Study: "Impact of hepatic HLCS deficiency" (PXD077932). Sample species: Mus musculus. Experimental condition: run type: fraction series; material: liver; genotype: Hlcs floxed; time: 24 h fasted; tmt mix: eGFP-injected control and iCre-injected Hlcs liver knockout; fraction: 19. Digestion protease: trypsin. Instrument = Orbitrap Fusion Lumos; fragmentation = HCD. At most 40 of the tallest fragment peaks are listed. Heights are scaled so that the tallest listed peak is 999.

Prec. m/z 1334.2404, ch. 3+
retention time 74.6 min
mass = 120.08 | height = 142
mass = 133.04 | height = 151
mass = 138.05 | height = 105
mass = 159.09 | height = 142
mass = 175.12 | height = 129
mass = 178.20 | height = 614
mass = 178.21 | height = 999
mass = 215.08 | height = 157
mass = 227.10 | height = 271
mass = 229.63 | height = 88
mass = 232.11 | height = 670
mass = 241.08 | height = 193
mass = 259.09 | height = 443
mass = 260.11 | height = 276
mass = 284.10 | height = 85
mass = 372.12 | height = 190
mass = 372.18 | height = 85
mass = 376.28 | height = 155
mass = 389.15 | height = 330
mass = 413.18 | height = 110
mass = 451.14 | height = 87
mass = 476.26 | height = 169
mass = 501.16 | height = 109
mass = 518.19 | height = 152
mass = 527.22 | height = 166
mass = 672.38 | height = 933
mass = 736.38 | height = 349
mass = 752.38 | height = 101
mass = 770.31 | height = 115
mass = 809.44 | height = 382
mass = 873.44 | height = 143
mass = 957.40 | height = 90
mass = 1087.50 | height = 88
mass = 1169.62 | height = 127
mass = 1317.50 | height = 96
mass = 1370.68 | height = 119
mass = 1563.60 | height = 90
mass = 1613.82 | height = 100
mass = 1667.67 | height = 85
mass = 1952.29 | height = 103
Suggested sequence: not identified
Measured neutral mass: 3999.699 Da